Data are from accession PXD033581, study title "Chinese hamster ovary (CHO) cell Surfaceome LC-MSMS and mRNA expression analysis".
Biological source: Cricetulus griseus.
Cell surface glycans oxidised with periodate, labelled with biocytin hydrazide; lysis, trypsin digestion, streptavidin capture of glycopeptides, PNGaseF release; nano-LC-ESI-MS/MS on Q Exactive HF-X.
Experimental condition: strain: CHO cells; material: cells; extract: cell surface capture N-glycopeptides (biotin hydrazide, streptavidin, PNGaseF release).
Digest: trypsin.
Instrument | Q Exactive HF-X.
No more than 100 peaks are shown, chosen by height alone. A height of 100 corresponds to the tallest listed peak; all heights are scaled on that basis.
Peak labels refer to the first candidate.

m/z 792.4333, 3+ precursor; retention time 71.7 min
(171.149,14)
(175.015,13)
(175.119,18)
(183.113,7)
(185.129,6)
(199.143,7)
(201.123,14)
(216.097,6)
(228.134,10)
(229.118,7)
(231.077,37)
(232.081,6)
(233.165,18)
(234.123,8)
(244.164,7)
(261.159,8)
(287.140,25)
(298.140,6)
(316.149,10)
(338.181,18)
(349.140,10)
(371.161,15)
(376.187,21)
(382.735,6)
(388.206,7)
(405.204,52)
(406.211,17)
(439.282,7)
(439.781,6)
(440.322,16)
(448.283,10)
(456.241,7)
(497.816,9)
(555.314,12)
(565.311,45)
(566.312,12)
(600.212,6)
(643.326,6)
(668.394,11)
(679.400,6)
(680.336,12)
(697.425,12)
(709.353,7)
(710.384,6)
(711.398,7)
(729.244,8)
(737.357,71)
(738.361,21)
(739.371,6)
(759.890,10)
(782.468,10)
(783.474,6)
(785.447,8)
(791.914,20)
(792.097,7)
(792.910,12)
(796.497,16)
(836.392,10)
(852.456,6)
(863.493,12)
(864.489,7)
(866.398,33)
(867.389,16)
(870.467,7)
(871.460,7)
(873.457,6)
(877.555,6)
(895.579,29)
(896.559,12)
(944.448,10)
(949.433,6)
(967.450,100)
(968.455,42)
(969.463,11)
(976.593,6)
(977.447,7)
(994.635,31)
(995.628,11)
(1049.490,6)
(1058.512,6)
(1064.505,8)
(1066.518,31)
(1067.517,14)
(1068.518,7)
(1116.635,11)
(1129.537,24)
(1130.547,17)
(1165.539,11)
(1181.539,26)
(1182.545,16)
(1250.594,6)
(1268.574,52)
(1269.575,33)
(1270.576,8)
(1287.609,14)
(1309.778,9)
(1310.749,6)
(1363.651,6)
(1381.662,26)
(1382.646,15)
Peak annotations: y1 +R (175.119) | y2 +Y (338.181) | y5 +GGL (565.311) | y6 +D (680.336) | y7 +G (737.357) | y8 +E (866.398) | y9 +T (967.450) | y10 +V (1066.518) | y11 +N[Deamidated] (1181.539) | y12 +S (1268.574) | y13 +I (1381.662) | b2 +VV (199.143) | b4 +KL (440.322) | b8 (782.468) | b9++ +L (448.283) | b10 +V (994.635) | b10++ (497.816) | b13 +ISN[Deamidated] (1309.778) | y9-H2O (949.433) | y10-NH3 (1049.490) | y13-H2O (1363.651) | b8-H2O++ (382.735) | b9-H2O (877.555) | b9-H2O++ (439.282) | a2 (171.149) | internal-IS-H2O (183.113) | internal-IS (201.123) | internal-GGL (228.134) | internal-ISN[Deamidated]-H2O (298.140) | internal-ISN[Deamidated] (316.149) | internal-PSGTL (456.241) | internal-PSGTLV (555.314) | b9-H2O++ M+1 (439.781) | y5 M+1 (566.312) | y7 M+1 (738.361) | y7 M+2 (739.371) | b8 M+1 (783.474) | y9 M+1 (968.455) | y9 M+2 (969.463) | y10 M+1 (1067.517) | y10 M+2 (1068.518) | y11 M+1 (1182.545) | y12 M+1 (1269.575) | y12 M+2 (1270.576)
First choice: VVKLPSGTLVISN[Deamidated]VTEGDGGLYR
Probability correct: 99%
Explained intensity: 55%
Cleavages seen: 15 of 22
Precursor neutral mass: 2374.278 Da